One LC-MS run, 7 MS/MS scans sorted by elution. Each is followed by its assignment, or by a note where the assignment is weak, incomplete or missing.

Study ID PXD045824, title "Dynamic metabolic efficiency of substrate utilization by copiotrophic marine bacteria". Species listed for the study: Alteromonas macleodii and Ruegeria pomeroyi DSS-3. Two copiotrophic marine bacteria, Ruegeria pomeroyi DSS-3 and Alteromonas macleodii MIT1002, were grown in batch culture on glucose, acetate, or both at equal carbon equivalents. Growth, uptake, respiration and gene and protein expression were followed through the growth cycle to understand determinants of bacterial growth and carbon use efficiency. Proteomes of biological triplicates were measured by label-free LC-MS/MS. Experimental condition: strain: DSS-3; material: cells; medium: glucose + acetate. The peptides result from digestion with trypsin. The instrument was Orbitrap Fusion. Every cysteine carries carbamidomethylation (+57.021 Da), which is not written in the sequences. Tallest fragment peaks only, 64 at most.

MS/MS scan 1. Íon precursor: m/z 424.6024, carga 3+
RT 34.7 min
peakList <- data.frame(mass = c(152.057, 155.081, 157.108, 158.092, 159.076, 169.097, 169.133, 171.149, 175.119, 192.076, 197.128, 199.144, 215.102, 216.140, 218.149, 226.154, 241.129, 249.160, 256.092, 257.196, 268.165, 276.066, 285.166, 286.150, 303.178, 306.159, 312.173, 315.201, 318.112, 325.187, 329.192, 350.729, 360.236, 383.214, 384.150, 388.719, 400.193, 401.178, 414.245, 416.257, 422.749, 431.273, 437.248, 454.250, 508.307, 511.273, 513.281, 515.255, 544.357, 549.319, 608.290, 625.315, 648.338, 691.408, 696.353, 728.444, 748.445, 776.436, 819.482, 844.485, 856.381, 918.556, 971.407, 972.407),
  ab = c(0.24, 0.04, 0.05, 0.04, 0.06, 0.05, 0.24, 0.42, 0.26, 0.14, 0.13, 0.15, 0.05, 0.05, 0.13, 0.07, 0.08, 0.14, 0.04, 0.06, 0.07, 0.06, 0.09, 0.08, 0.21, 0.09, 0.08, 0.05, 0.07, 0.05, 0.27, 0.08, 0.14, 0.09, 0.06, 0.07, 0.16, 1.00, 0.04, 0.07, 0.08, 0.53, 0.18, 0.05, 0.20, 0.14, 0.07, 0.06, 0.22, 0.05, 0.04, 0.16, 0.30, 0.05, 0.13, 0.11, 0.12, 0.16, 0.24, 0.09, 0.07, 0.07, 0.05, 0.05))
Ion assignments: 175.12 y1, 918.56 y8, 508.31 y9(2+), 257.20 b2, 157.11 y1-H2O, 158.09 y1-NH3
Match: KKPLPLLSYGR
Confidence: 0.80
Probably co-isolated: VVVDCANGAAHR [z=3] - 199.14 b2, 383.21 y3, 454.25 y4, 511.27 y5, 625.32 y6, 696.35 y7, 856.38 y8, 971.41 y9

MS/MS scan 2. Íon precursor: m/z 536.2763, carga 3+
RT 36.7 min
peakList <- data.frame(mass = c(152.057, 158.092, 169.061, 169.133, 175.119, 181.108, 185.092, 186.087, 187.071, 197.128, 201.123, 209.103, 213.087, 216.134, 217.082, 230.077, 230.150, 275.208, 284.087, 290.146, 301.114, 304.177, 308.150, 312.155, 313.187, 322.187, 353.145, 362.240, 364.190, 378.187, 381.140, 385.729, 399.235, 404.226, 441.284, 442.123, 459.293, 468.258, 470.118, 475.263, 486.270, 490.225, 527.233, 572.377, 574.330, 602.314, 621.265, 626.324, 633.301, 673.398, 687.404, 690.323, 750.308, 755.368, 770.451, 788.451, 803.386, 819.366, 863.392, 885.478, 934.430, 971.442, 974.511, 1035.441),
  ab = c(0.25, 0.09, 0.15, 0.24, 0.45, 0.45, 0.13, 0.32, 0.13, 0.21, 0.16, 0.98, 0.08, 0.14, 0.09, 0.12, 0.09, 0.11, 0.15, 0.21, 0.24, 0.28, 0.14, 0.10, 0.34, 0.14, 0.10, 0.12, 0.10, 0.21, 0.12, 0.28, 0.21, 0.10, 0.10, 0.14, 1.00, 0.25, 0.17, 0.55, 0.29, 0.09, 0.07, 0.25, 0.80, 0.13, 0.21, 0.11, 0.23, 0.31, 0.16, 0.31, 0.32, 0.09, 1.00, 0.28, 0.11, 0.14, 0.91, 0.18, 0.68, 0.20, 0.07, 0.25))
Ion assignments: 275.21 y2, 362.24 y3, 459.29 y4, 230.15 y4(2+), 572.38 y5, 687.40 y6, 788.45 y7, 974.51 y9, 399.24 b3, 486.27 b4, 633.30 b5, 690.32 b6, 819.37 b7, 1035.44 b9, 441.28 y4-H2O, 468.26 b4-H2O, 308.15 b5-H2O(2+), 626.32 b6-CH4SO, 755.37 b7-CH4SO, 971.44 b9-CH4SO, 313.19 internal-PSK
Match: RLESM[Oxidation]GETDIPSKK
Confidence: 0.99
Calculated mass: 1605.8032 Da; Bond coverage: 10 of 13
Probably co-isolated: HAIEMAEDR [z=2] - 175.12 y1, 209.10 b2, 290.15 y2, 322.19 b3, 490.23 y4, 621.27 y5, 750.31 y6, 863.39 y7, 934.43 y8

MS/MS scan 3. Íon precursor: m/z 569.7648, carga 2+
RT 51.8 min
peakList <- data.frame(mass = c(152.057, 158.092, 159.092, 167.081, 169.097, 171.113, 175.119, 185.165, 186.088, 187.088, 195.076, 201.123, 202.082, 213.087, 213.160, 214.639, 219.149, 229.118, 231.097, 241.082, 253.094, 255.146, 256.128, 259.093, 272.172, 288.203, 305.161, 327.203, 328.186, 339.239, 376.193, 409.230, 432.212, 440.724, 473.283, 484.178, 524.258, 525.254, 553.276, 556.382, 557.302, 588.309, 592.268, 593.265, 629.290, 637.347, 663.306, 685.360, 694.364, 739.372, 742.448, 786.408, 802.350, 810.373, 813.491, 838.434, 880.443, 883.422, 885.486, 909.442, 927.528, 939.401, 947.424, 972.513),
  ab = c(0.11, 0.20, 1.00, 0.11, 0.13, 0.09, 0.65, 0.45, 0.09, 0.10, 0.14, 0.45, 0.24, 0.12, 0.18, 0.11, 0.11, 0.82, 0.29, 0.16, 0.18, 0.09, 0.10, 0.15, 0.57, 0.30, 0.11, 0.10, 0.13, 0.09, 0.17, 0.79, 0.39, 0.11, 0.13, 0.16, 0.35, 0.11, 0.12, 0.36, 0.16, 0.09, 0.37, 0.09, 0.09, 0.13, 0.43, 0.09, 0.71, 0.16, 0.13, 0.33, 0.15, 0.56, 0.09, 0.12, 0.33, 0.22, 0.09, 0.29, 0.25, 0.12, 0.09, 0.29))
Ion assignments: 175.12 y1, 272.17 y2, 409.23 y3, 524.26 y4, 637.35 y5, 694.36 y6, 880.44 y7, 440.72 y7(2+), 259.09 b2, 158.09 y1-NH3, 255.15 y2-NH3, 432.21 y7-NH3(2+), 241.08 b2-H2O, 484.18 b4-H2O, 231.10 a2, 159.09 imm(W)
Match: EEWGIDHPR
Confidence: 0.99
Calculated mass: 1137.5203 Da; Bond coverage: 7 of 8

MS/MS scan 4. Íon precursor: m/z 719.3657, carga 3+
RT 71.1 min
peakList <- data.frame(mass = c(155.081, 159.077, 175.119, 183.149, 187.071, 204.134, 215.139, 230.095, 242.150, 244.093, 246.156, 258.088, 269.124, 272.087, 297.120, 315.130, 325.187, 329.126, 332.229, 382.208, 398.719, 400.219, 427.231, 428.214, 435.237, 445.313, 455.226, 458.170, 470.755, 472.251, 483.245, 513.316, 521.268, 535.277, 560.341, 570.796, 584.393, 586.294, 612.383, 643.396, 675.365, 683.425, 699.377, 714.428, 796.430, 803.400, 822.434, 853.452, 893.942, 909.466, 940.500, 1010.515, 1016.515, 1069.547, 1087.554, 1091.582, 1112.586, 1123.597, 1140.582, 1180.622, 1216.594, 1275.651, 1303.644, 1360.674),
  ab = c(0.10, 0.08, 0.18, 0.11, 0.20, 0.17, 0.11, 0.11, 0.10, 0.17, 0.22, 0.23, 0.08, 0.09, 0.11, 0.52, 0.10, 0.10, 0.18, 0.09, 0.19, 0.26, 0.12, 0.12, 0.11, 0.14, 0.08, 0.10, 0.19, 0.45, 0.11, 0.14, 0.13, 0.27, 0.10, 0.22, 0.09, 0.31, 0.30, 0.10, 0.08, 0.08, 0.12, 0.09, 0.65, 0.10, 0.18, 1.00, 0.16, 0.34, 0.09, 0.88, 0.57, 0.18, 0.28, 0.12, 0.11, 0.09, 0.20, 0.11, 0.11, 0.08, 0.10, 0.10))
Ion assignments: 175.12 y1, 246.16 y2, 472.25 y4, 586.29 y5, 699.38 y6, 796.43 y7, 398.72 y7(2+), 853.45 y8, 427.23 y8(2+), 1016.52 y9, 1087.55 y10, 1216.59 y11, 513.32 b4, 612.38 b5, 435.24 b7(2+), 940.50 b8, 470.76 b8(2+), 1069.55 b9, 535.28 b9(2+), 1140.58 b10, 570.80 b10(2+), 1303.64 b11, 1360.67 b12, 455.23 y4-NH3, 1112.59 a10, 1275.65 a11, 155.08 internal-GP, 325.19 internal-PLN, 329.13 internal-PCA, 382.21 internal-GPLN, 458.17 internal-PCAE
Match: KRVEVPCAEAYGPLNPEAR
Confidence: 0.99
Calculated mass: 2155.0844 Da; Bond coverage: 13 of 18

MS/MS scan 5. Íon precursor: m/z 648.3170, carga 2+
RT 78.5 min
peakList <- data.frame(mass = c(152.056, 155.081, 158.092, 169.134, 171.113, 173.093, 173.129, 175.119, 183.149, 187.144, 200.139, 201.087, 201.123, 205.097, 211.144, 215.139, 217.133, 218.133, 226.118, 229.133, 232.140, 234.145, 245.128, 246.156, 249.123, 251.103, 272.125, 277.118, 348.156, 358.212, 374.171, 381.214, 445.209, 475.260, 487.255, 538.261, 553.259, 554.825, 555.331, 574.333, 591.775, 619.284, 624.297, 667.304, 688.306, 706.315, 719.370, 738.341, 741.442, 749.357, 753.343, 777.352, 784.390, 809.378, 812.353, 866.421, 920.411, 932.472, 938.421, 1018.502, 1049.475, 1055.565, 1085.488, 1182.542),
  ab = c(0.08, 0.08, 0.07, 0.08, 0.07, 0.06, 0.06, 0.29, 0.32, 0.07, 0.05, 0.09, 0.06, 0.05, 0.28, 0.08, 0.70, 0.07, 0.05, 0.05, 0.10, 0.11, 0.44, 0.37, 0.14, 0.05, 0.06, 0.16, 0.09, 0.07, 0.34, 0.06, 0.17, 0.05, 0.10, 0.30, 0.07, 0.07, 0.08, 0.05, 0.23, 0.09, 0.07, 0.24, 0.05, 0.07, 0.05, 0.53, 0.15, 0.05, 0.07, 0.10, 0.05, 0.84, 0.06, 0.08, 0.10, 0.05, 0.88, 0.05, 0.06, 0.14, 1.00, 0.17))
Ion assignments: 175.12 y1, 246.16 y2, 538.26 y4, 667.30 y5, 738.34 y6, 809.38 y7, 938.42 y8, 1085.49 y9, 1182.54 y10, 591.78 y10(2+), 211.14 b2, 358.21 b3, 487.26 b4, 158.09 y1-NH3, 920.41 y8-H2O, 183.15 a2, 173.09 internal-EA-CO, 201.09 internal-EA, 217.13 internal-PF-CO, 245.13 internal-PF, 249.12 internal-FE-CO, 272.13 internal-EAA, 277.12 internal-FE, 348.16 internal-FEA, 374.17 internal-PFE, 445.21 internal-PFEA
Match: LPFEAAEYEAR
Confidence: 0.99
Calculated mass: 1294.6194 Da; Bond coverage: 9 of 10

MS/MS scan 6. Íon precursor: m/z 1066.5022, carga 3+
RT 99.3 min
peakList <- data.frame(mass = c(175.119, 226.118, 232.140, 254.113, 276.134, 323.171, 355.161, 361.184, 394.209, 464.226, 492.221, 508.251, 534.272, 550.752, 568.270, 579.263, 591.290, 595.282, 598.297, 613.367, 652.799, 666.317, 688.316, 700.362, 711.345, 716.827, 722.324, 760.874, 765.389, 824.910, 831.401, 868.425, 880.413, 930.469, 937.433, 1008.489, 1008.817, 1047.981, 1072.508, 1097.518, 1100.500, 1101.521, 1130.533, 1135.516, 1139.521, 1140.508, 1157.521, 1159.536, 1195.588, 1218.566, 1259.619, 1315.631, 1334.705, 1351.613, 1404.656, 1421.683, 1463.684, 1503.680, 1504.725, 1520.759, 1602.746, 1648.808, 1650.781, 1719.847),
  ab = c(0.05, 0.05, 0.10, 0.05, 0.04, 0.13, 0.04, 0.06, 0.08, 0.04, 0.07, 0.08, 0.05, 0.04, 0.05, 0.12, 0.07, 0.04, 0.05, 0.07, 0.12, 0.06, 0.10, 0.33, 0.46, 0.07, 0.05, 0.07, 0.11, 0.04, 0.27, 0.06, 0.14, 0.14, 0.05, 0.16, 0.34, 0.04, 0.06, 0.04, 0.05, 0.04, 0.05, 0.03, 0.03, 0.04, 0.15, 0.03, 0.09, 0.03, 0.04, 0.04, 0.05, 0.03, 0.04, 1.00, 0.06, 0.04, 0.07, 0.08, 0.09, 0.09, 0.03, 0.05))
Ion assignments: 175.12 y1, 232.14 y2, 361.18 y3, 700.36 y6, 831.40 y7, 930.47 y8, 534.27 y9(2+), 1195.59 y11, 598.30 y11(2+), 1421.68 y13, 711.35 y13(2+), 1520.76 y14, 760.87 y14(2+), 1648.81 y16, 824.91 y16(2+), 1719.85 y17, 1072.51 y21(2+), 1463.68 y29(2+), 568.27 b6, 1404.66 y13-NH3, 254.11 b3-H2O, 1503.68 b31-NH3(2+), 226.12 internal-PQ, 276.13 internal-GFA, 323.17 internal-PPQ, 355.16 internal-PEGA, 394.21 internal-PPQA, 492.22 internal-PEGAH, 508.25 internal-PPQAN, 591.29 internal-PEGAHV, 595.28 internal-PPQANS
Match: SSPPQANSAVDGYGFAGAVPEGAHVMPLEEGR
Confidence: 0.90
Calculated mass: 3196.4884 Da; Bond coverage: 15 of 31

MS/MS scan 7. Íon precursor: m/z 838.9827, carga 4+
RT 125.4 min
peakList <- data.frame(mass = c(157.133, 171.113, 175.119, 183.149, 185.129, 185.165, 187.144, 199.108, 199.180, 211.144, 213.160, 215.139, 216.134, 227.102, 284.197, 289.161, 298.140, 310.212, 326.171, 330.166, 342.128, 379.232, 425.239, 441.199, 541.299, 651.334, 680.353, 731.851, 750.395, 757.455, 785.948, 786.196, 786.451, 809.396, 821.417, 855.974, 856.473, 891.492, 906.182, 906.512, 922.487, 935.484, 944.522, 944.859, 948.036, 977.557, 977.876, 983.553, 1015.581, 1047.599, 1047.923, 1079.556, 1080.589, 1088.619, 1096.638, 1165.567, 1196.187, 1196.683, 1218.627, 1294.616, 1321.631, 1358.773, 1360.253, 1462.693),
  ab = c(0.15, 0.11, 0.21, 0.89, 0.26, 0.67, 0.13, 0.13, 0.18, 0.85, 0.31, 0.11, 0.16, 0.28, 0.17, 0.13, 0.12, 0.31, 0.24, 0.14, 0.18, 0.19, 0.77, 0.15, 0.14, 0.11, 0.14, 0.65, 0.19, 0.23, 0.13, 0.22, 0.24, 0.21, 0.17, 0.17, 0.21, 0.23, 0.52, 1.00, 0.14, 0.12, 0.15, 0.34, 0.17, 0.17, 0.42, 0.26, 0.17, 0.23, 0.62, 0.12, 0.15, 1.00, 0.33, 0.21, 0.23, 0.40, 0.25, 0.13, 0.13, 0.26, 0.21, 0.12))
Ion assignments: 175.12 y1, 757.46 y7, 379.23 y7(2+), 1096.64 y10, 855.97 y15(2+), 891.49 y16(2+), 948.04 y17(2+), 983.55 y18(2+), 1088.62 y20(2+), 1196.19 y22(2+), 1358.77 y25(2+), 906.18 y25(3+), 944.52 y26(3+), 1047.60 y29(3+), 785.95 y29(4+), 213.16 b2, 310.21 b3, 185.17 a2, 326.17 internal-PEV, 342.13 internal-DPE, 425.24 internal-PLVD, 441.20 internal-VDPE, 541.30 internal-PEVSK, 651.33 internal-PLVDPE, 786.20 y29(4+) M+1, 786.45 y29(4+) M+2, 856.47 y15(2+) M+1, 906.51 y25(3+) M+1, 944.86 y26(3+) M+1, 1196.68 y22(2+) M+1
Match: VLPLVDPEVSKPIALATLERDPELPTVTALR
Confidence: 0.90
Calculated mass: 3351.9017 Da; Bond coverage: 13 of 30